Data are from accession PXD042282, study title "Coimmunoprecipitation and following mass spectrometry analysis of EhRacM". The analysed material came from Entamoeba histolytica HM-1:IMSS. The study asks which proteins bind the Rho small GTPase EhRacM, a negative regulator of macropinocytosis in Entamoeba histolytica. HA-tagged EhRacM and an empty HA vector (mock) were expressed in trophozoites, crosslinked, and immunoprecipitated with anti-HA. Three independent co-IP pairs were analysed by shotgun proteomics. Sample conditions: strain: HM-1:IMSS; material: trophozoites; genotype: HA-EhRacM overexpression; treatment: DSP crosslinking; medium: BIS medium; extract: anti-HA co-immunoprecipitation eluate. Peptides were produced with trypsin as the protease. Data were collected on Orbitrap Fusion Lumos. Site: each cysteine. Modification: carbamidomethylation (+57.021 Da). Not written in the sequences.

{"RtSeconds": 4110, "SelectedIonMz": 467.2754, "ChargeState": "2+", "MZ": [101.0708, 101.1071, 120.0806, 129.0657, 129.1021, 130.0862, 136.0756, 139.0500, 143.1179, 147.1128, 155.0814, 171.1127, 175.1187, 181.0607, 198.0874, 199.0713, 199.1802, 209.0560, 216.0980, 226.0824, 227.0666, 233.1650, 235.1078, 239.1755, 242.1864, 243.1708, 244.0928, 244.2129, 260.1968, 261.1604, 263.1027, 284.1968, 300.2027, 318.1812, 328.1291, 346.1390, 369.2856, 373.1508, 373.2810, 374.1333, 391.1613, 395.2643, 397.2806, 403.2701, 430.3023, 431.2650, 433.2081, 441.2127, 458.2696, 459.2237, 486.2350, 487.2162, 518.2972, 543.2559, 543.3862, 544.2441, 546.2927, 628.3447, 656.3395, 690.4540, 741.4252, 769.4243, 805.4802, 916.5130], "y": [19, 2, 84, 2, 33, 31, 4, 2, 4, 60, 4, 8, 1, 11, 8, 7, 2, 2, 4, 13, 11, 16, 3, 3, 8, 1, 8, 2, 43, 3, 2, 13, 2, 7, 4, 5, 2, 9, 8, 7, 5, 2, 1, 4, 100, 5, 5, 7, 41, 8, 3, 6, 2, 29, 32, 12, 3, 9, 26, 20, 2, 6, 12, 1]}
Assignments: y1 at 147.1128, y2 at 260.1968, y3 at 373.2810, y4 at 430.3023, y5 at 543.3862, y6 at 690.4540, y7 at 805.4802, b2 at 244.0928, b3 at 391.1613, y1-H2O at 129.1021, y1-NH3 at 130.0862, y2-H2O at 242.1864, y2-NH3 at 243.1708, b2-H2O at 226.0824, b2-NH3 at 227.0666, b3-H2O at 373.1508, b3-NH3 at 374.1333, b4-H2O at 486.2350, b4-NH3 at 487.2162, b5-H2O at 543.2559, b5-NH3 at 544.2441, b6-H2O at 656.3395, b7-H2O at 769.4243, a1 at 101.0708, a2 at 216.0980, parent-H2O(2+) at 458.2696, internal IG-CO at 143.1179, internal IG at 171.1127, internal FI-CO at 233.1650, internal DF-CO at 235.1078, internal FI at 261.1604, internal DF at 263.1027, internal IGL at 284.1968, internal FIG at 318.1812, internal IGLL at 397.2806, internal FIGL at 431.2650, internal DFIG at 433.2081, immonium K at 101.1071, immonium F at 120.0806
Call: QDFIGLLK, firm, 99%
Formula: C44H72N10O12 | Monoisotopic mass: 932.5331 Da | Precursor error: +3.3 ppm | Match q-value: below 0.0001 | Measured neutral mass: 932.536 Da